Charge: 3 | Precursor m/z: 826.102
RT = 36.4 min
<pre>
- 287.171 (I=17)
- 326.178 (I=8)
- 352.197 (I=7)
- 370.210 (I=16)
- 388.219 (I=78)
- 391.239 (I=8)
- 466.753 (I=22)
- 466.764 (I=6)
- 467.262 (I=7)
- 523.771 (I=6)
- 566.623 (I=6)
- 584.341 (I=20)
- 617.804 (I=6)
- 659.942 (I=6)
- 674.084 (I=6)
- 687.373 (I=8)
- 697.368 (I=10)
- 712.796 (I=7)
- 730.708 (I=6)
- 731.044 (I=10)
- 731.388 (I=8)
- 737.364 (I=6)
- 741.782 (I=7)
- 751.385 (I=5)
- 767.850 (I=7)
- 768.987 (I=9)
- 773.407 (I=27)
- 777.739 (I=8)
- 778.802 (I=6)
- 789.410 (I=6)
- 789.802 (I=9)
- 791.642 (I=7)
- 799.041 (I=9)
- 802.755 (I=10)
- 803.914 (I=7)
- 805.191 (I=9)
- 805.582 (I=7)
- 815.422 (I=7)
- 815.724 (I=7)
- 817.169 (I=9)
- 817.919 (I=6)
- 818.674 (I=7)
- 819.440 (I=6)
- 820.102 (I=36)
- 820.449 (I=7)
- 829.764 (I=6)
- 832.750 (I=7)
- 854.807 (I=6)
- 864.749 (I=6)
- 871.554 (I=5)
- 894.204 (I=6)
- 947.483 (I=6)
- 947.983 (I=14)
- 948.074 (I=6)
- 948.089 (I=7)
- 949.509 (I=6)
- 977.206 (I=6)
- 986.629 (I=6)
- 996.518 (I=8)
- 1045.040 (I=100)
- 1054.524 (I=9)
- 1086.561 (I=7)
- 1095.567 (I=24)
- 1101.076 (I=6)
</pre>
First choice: ASKTPVGFIGLGNMGNPMAKNLMK 90%
Elemental formula: C108H182N30O30S3 | Monoisotopic mass: 2475.2800 Da | Share of listed intensity explained: 52% | Backbone bonds with an ion: 10 of 23 | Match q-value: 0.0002 | Protein: 3-hydroxyisobutyrate dehydrogenase, mitochondrial (Hibadh, Q99L13) | Residues: 36-59 | Observed mass: 2475.284 Da
Interpreted peaks: 391.239 -> y3+ +LMK | 466.753 -> y8++ | 523.771 -> y9++ +N | 617.804 -> y11++ +MG | 996.518 -> y19++ | 1045.040 -> y20++ +P | 1095.567 -> y21++ +T | 773.407 -> y22+++ +K | 287.171 -> b3+ +ASK | 388.219 -> b4+ +T | 584.341 -> b6+ +PV | 687.373 -> b14++ | 370.210 -> b4-H2O+ | 467.262 -> b5-H2O+ | 820.102 -> parent-H2O+++

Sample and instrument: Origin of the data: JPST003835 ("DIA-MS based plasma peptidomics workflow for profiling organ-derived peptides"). The biological material was derived from Mus musculus. Experimental condition: material: cerebellum; extract: endogenous peptide extract. Protease digestion: not performed. Instrument = timsTOF HT.